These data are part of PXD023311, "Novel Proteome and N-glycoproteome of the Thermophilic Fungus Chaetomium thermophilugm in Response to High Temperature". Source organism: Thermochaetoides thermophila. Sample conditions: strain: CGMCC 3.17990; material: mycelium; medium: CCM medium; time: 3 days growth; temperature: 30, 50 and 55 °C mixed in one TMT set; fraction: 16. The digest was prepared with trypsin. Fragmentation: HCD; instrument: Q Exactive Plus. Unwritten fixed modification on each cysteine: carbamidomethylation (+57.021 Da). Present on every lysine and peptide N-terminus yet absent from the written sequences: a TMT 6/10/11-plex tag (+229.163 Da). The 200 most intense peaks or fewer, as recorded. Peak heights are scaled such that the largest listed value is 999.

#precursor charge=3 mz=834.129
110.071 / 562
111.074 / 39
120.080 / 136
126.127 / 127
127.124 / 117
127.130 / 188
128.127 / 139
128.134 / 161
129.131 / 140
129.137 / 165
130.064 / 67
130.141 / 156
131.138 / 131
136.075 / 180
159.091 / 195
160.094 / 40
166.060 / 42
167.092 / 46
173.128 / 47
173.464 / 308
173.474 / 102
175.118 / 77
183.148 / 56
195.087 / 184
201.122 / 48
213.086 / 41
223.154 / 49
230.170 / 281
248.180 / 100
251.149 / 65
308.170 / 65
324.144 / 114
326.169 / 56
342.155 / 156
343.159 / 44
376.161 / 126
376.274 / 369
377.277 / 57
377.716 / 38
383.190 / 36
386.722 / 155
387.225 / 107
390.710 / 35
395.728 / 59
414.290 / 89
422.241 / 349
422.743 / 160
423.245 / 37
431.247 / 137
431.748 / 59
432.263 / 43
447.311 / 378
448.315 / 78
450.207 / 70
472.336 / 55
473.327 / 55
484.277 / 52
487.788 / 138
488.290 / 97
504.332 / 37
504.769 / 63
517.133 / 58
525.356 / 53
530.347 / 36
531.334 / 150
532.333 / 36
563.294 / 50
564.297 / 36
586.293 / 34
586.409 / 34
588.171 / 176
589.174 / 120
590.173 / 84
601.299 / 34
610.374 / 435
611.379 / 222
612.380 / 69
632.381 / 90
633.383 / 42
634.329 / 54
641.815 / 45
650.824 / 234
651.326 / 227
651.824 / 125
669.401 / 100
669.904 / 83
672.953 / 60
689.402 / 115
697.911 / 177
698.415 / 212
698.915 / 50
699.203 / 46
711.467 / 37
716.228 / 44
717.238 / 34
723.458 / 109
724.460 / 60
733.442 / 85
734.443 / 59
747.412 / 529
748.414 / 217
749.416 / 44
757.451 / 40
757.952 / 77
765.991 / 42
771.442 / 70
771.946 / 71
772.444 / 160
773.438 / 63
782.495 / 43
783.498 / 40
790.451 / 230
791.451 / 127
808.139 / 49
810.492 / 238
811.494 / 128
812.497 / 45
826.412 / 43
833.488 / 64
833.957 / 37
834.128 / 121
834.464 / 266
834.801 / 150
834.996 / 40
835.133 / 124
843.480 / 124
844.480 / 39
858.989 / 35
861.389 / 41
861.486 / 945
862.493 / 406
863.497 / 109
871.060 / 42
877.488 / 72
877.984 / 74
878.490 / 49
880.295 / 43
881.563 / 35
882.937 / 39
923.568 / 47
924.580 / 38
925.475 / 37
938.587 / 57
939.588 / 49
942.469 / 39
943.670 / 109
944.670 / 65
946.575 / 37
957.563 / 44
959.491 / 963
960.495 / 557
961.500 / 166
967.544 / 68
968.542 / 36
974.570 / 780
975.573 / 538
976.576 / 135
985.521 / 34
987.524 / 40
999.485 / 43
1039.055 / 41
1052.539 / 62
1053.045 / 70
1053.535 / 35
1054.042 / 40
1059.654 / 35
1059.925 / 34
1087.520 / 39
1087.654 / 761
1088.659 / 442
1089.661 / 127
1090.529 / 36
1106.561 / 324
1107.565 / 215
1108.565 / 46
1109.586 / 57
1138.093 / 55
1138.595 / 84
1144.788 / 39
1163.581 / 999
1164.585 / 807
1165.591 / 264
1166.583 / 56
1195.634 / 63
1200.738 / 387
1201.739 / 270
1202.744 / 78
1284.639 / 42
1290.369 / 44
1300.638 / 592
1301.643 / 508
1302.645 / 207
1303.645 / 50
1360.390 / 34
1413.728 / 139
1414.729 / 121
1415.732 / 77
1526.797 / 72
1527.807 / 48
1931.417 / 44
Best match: TTVTGTALLIHGFPDLALGW[Dioxidation]R (90%)
Modifications: dioxidation on W20 | Calculated mass: 2499.3688 Da | Explained intensity: 70% | Observed mass: 2499.365 Da
Explained peaks: 175.118 -> y1 | 450.207 -> y3 | 563.294 -> y4 | 634.329 -> y5 | 747.412 -> y6 | 959.491 -> y8 | 1106.561 -> y9 | 1163.581 -> y10 | 1300.638 -> y11 | 650.824 -> y11(2+) | 1413.728 -> y12 | 1526.797 -> y13 | 985.521 -> y18(2+) | 432.263 -> b2 | 531.334 -> b3 | 632.381 -> b4 | 689.402 -> b5 | 790.451 -> b6 | 861.486 -> b7 | 974.570 -> b8 | 1087.654 -> b9 | 1200.738 -> b10 | 669.401 -> b11(2+) | 697.911 -> b12(2+) | 771.442 -> b13(2+) | 877.488 -> b15(2+) | 376.161 -> y2-17 | 942.469 -> y8-17 | 641.815 -> y11-18(2+) | 772.444 -> b6-18 | 843.480 -> b7-18 | 833.488 -> a7 | 946.575 -> a8 | 1059.654 -> a9 | 834.128 -> p(3+) | 167.092 -> int(HG-28) | 173.128 -> int(TV-28) | 195.087 -> int(HG) | 201.122 -> int(TV) | 213.086 -> int(PD) | 223.154 -> int(IH-28) | 251.149 -> int(IH) | 308.170 -> int(IHG) | 326.169 -> int(PDL) | 342.155 -> int(HGF) | 110.071 -> imm(H) | 120.080 -> imm(F) | 159.091 -> imm(W) | 230.170 -> tag ion | 126.127 -> reporter | 127.124 -> reporter | 127.130 -> reporter | 128.127 -> reporter | 128.134 -> reporter | 129.131 -> reporter | 129.137 -> reporter | 130.141 -> reporter | 131.138 -> reporter | 111.074 -> imm(H) iso1 | 160.094 -> imm(W) iso1 | 343.159 -> int(HGF) iso1 | 532.333 -> b3 iso1 | 564.297 -> y4 iso1 | 633.383 -> b4 iso1 | 651.326 -> y11(2+) iso1 | 651.824 -> y11(2+) iso2 | 669.904 -> b11(2+) iso1 | 698.415 -> b12(2+) iso1 | 698.915 -> b12(2+) iso2 | 748.414 -> y6 iso1 | 749.416 -> y6 iso2 | 771.946 -> b13(2+) iso1 | 791.451 -> b6 iso1 | 834.464 -> p(3+) iso1 | 834.801 -> p(3+) iso2 | 835.133 -> p(3+) iso3 | 844.480 -> b7-18 iso1 | 862.493 -> b7 iso1 | 863.497 -> b7 iso2 | 877.984 -> b15(2+) iso1 | 878.490 -> b15(2+) iso2 | 960.495 -> y8 iso1 | 961.500 -> y8 iso2 | 975.573 -> b8 iso1 | 976.576 -> b8 iso2 | 1088.659 -> b9 iso1 | 1089.661 -> b9 iso2 | 1107.565 -> y9 iso1 | 1108.565 -> y9 iso2 | 1164.585 -> y10 iso1 | 1165.591 -> y10 iso2 | 1201.739 -> b10 iso1 | 1202.744 -> b10 iso2 | 1301.643 -> y11 iso1 | 1302.645 -> y11 iso2 | 1303.645 -> y11 iso3 | 1414.729 -> y12 iso1 | 1415.732 -> y12 iso2 | 1527.807 -> y13 iso1